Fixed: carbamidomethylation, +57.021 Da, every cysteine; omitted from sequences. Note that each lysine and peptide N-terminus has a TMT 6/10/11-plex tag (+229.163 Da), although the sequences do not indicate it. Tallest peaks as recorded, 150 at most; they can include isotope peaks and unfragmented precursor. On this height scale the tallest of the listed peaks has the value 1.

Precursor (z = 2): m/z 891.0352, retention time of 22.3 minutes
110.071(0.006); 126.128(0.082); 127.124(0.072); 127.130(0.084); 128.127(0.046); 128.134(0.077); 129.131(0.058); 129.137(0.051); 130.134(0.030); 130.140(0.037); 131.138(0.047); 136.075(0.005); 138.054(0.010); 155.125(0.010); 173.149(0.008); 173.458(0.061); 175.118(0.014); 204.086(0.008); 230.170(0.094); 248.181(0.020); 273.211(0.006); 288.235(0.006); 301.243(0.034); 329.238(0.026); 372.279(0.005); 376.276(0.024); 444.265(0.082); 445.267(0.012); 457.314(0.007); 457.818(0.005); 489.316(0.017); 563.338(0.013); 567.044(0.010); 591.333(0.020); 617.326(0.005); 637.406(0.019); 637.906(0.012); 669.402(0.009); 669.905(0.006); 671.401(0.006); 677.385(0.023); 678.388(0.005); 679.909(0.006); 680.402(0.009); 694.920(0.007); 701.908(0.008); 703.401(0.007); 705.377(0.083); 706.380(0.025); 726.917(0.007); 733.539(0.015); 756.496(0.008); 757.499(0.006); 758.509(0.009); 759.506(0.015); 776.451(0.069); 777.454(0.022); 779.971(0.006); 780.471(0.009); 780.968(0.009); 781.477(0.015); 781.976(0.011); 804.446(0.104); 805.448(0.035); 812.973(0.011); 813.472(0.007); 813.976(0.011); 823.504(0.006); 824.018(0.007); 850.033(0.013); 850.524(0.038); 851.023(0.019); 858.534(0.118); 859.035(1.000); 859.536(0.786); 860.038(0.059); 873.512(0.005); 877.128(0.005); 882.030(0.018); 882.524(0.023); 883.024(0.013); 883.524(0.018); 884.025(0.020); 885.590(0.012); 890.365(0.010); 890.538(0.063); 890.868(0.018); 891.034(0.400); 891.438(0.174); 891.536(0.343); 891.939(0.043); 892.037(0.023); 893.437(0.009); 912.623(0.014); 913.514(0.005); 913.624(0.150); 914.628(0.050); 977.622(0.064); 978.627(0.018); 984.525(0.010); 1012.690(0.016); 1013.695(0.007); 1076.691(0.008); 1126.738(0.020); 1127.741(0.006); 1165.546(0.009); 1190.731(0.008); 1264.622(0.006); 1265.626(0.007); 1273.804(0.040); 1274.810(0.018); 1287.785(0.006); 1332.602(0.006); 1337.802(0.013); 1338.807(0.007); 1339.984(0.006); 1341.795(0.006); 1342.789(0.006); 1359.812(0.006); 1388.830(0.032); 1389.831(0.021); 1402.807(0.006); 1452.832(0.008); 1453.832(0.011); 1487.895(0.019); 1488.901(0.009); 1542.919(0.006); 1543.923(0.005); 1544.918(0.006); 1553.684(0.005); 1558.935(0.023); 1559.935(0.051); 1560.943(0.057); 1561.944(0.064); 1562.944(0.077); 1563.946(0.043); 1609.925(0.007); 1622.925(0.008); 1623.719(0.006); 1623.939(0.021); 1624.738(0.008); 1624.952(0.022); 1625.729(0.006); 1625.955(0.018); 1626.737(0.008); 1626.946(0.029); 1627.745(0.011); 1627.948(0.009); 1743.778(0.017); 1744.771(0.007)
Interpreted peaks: 126.13 reporter, 127.12 reporter, 127.13 reporter, 128.13 reporter, 128.13 reporter, 129.13 reporter, 129.14 reporter, 130.13 reporter, 130.14 reporter, 131.14 reporter, 230.17 cleaved tag, 301.24 a1, 329.24 b1, 376.28 y1, 444.27 b2, 445.27 b2+i, 457.31 y4-CH4SO(2+), 457.82 y4-CH4SO(2+)+i, 489.32 y4(2+), 563.34 a3, 591.33 b3, 637.41 y7-CH4SO(2+), 637.91 y7-CH4SO(2+)+i, 669.40 y7(2+), 669.91 y7(2+)+i, 677.39 a4, 678.39 a4+i, 694.92 y8-CH4SO(2+), 703.40 b8(2+), 705.38 b4, 706.38 b4+i, 726.92 y8(2+), 733.54 y2, 776.45 a5, 777.45 a5+i, 804.45 b5, 805.45 b5+i, 859.04 p-CH4SO(2+), 859.54 p-CH4SO(2+)+i, 860.04 p-CH4SO(2+)+2i, 882.03 p-H2O(2+), 882.52 p-NH3(2+), 883.02 p-NH3(2+)+i, 883.52 p-NH3(2+)+2i, 884.03 p-NH3(2+)+3i, 891.03 p(2+), 891.54 p(2+)+i, 892.04 p(2+)+2i, 913.62 y4-CH4SO, 914.63 y4-CH4SO+i, 977.62 y4, 978.63 y4+i, 1012.69 y5-CH4SO, 1013.70 y5-CH4SO+i, 1076.69 y5, 1126.74 y6-CH4SO, 1127.74 y6-CH4SO+i, 1190.73 y6, 1273.80 y7-CH4SO, 1274.81 y7-CH4SO+i, 1337.80 y7, 1338.81 y7+i, 1341.80 b8-CH4SO, 1342.79 b8-CH4SO+i, 1388.83 y8-CH4SO, 1389.83 y8-CH4SO+i, 1452.83 y8, 1453.83 y8+i
Matches:
#1 VDFNVPM[Oxidation]KK [99%]
Modified residues: oxidation on M7; Elemental formula: C73[13C]12H140N15[15N]3O20S; Calculated monoisotopic mass: 1780.0526 Da; Precursor error: +1.8 ppm; Cleavages seen: 7 of 8; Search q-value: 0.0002; Protein: Phosphoglycerate kinase 2 (PGK2, P07205); Residues: 23-31; Residues the ladder does not order: P6-M7
Likely interfering peptide: CQVFEETQIGGER (2+), giving 175.12 y1, 617.33 b3, 893.44 b5, 1165.55 y10, 1264.62 y11

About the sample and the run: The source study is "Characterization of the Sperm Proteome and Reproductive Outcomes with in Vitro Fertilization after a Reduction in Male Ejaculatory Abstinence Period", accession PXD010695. The sample was obtained from Homo sapiens. The sample: material: sperm from semen; clinical group: normal. Enzyme: trypsin. Fragmentation by HCD; spectra measured on Orbitrap Fusion.